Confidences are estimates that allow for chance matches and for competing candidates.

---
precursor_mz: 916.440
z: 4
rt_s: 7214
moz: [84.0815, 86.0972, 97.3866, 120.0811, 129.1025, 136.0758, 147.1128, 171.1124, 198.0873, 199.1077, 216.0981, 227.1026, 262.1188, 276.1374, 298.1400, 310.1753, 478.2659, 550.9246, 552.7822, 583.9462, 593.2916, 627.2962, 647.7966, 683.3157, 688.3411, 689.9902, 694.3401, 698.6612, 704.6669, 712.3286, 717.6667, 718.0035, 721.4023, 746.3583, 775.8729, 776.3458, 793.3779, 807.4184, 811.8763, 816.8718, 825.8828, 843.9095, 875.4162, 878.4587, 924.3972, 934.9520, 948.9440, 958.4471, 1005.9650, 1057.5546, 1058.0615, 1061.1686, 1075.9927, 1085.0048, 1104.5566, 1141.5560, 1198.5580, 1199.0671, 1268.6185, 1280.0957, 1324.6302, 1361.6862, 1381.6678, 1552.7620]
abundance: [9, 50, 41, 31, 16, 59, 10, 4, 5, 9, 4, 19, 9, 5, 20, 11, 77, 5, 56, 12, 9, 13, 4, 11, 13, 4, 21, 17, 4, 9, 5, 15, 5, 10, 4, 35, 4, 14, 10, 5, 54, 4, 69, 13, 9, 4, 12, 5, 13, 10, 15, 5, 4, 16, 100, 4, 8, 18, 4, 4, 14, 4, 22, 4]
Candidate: M(+15.99)KGYSFGHPSSVAGEVVFNTGLGGYPEAITDPAYK
Chance of being right: 0.99
Chemical formula: C166H244N40O52S; Calculated mass: 3661.7399 Da; Matched intensity: 82%; Cleavages seen: 22 of 34; Species: Homo sapiens; Observed mass: 3661.731 Da; Stretches of unproven order: M1-K2, G3-H8, P9-V12, G14-E15, P26-E27, P32-A33
Annotation: 84.08 (K-NH3 immonium); 86.10 (L/I immonium); 120.08 (F immonium); 129.10 (y1-H2O); 136.08 (Y immonium); 147.11 (y1); 171.11 (VA internal); 198.09 (NT-H2O internal); 199.11 (PE-CO internal); 216.10 (NT internal); 227.10 (PE internal); 262.12 (FN internal); 276.14 (b2); 298.14 (PEA internal); 310.18 (y2); 478.27 (y4); 550.92 (b16+++); 552.78 (y10++); 583.95 (b17+++); 593.29 (y5); 627.30 (PEAITD internal); 647.80 (b12++); 683.32 (b13++); 694.34 (y6); 704.67 (b20+++); 776.35 (b15++); 807.42 (y7); 816.87 (b16-H2O++); 825.88 (b16++); 875.42 (b17++); 878.46 (y8); 924.40 (b8); 948.94 (b18++); 1005.97 (b19++); 1075.99 (b21-H2O++); 1085.00 (b21++); 1104.56 (y10); 1141.56 (b22++); 1198.56 (b24++); 1199.07 (b24++ isotope); 1280.10 (b25++); 1324.63 (y12); 1381.67 (y13)

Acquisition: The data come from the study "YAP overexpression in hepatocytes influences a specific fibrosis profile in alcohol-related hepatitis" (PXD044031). The sample is from Homo sapiens. Sample details: material: liver tissue; extract: insoluble fraction (RIPA pellet re-extraction). The peptides come from proteins digested with trypsin. Measured on Q Exactive Plus (HCD).